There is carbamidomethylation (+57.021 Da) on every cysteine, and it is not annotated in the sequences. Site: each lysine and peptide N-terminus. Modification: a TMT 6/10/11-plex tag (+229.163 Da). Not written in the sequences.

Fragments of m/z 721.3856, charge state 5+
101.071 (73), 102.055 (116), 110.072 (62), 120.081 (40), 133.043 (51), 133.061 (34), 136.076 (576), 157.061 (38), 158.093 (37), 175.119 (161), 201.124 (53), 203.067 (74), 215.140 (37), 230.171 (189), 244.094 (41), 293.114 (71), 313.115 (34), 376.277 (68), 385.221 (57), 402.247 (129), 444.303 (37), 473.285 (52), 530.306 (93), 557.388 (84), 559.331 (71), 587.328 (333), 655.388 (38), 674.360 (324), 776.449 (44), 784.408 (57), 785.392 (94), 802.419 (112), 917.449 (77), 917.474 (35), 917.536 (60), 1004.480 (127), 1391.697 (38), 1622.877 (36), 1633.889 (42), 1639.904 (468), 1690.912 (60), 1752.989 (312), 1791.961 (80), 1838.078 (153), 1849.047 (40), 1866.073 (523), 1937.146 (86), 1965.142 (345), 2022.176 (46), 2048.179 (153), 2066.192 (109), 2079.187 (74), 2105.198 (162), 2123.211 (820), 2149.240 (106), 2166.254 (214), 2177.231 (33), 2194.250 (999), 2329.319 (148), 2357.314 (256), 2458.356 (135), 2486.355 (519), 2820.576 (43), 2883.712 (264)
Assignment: CLREEIHKDLLVTGAYEISDQSGGAGGLR
Est. probability: 0.99
Lower-ranked matches: n/a
Modifications: only the fixed ones
Molecular formula: C149[13C]8H258N42[15N]2O50S
Calculated mass: 3601.8928 Da
Source protein: Transmembrane emp24 domain-containing protein 10 (TMED10, P49755)
Position in protein: 43-71
Organism: Homo sapiens
Neutral mass: 3601.892 Da
Fragment annotation: 175.119 -> y1, 402.247 -> y4, 473.285 -> y5, 530.306 -> y6, 587.328 -> y7, 674.360 -> y8, 802.419 -> y9, 917.449 -> y10, 1004.480 -> y11, 917.474 -> b5, 1639.904 -> b9, 1752.989 -> b10, 1866.073 -> b11, 1965.142 -> b12, 2066.192 -> b13, 2123.211 -> b14, 2194.250 -> b15, 2357.314 -> b16, 2486.355 -> b17, 158.093 -> y1-17, 385.221 -> y4-17, 784.408 -> y9-18, 785.392 -> y9-17, 1622.877 -> b9-17, 1849.047 -> b11-17, 2048.179 -> b13-18, 2105.198 -> b14-18, 2177.231 -> b15-17, 1838.078 -> a11, 1937.146 -> a12, 2166.254 -> a15, 2329.319 -> a16, 2458.356 -> a17, 201.124 -> VT internal, 203.067 -> SD internal, 244.094 -> DQ internal, 293.114 -> YE internal, 101.071 -> imm(Q), 102.055 -> imm(E), 110.072 -> imm(H), 133.043 -> imm(C(cam)), 136.076 -> imm(Y), 230.171 -> intact tag

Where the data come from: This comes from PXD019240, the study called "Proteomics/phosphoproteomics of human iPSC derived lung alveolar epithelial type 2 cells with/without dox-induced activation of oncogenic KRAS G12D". The specimen is from Homo sapiens. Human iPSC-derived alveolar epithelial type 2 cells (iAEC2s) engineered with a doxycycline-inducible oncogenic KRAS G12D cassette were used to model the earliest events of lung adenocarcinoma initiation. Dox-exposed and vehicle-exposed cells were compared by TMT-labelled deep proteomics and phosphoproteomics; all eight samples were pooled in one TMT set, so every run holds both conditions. Recorded for this sample: strain: iPSC line with NKX2-1 GFP and SFTPC tdTomato reporters; material: iPSC-derived alveolar epithelial type 2 cells; genotype: doxycycline-inducible KRAS G12D in AAVS1; extract: whole proteome; tmt mix: doxycycline vs vehicle. Digestion enzyme: trypsin. Source instrument: Q Exactive HF-X. Fragments with a clear isotope pattern were recalculated as singly charged ions.